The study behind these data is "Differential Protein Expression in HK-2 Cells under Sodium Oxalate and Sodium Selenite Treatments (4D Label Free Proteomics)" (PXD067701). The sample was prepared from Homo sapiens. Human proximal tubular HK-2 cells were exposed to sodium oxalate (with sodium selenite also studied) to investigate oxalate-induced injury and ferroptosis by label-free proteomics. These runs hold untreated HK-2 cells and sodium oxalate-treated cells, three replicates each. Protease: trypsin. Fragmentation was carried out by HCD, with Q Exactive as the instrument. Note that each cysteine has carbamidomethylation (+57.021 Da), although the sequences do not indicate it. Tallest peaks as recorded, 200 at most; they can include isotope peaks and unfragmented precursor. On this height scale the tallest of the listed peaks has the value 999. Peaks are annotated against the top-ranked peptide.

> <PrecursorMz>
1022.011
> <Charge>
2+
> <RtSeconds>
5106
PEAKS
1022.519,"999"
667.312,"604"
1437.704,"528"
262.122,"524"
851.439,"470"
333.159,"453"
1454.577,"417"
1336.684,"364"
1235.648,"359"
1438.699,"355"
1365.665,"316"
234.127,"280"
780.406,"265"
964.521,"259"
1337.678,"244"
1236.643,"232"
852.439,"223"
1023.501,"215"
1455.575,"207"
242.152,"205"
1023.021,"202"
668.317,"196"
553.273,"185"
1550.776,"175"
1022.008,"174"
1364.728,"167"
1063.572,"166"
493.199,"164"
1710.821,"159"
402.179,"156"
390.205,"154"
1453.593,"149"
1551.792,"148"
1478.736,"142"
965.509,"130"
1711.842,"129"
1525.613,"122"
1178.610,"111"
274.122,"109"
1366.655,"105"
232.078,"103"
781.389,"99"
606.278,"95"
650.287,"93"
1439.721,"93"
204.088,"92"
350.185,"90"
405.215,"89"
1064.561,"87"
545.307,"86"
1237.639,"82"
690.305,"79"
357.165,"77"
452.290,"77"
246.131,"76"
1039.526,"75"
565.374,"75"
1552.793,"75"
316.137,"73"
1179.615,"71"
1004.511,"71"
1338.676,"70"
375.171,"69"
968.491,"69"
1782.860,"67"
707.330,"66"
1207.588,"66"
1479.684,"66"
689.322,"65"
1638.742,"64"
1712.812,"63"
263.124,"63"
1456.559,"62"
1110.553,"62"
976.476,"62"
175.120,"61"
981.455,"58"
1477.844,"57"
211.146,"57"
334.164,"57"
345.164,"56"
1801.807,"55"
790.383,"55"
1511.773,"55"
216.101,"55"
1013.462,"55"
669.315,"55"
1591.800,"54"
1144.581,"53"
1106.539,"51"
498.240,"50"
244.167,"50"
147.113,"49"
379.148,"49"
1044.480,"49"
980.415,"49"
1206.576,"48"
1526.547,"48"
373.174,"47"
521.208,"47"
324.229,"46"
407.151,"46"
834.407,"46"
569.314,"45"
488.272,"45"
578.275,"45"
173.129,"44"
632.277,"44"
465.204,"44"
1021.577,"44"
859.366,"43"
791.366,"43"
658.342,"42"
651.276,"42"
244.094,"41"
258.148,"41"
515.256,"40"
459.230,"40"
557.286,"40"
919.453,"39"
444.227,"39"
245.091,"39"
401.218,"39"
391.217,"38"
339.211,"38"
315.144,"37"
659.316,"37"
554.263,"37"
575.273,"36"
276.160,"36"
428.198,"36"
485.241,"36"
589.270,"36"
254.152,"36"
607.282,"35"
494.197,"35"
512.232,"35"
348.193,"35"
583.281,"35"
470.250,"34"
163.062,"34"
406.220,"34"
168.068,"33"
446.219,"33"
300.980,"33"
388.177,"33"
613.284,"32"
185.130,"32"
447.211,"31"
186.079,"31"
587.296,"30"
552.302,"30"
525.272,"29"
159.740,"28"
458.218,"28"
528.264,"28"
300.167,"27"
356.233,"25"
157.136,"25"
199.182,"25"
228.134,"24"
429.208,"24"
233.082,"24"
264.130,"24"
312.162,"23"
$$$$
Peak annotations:
147.113: y1
157.136: IA-CO internal
185.130: IA internal
216.101: NE-CO internal
228.134: IN internal
232.078: AC internal
233.082: AC internal isotope
234.127: a2
244.094: NE internal
245.091: b2-NH3
246.131: CL-CO internal
258.148: y2-H2O
262.122: b2
263.124: b2 isotope
264.130: b2 2nd isotope
274.122: CL internal
276.160: y2
315.144: b3-H2O
316.137: b3-NH3
333.159: b3
334.164: b3 isotope
345.164: ACL internal
357.165: CLT-H2O internal
373.174: y3-NH3
375.171: CLT internal
379.148: FAC internal
390.205: y3
493.199: b4
521.208: NYNE internal
553.273: y4
606.278: b5
607.282: b5 isotope
650.287: y5-NH3
667.312: y5
668.317: y5 isotope
669.315: y5 2nd isotope
689.322: b6-H2O
690.305: b6-NH3
707.330: b6
780.406: y6
834.407: y7-NH3
851.439: y7
852.439: y7 isotope
964.521: y8
980.415: b9
1022.008: parent 2+
1063.572: y9
1178.610: y10
1179.615: y10 isotope
1235.648: y11
1236.643: y11 isotope
1237.639: y11 2nd isotope
1336.684: y12
1337.678: y12 isotope
1338.676: y12 2nd isotope
1437.704: y13
1438.699: y13 isotope
1550.776: y14
1551.792: y14 isotope
1552.793: y14 2nd isotope
1710.821: y15
Peptide candidates:
1. NFACLTTGDVIAINYNEK (confidence 0.99)
Mods: only the fixed ones | Chemical formula: C89H139N23O30S | Share of listed intensity explained: 53% | Cleavages seen: 16 of 17 | Protein match: Ubiquitin recognition factor in ER-associated degradation protein 1 (UFD1, Q92890) | Location: 148-165 | Measured neutral mass: 2042.007 Da | Order taken from the database: N1-F2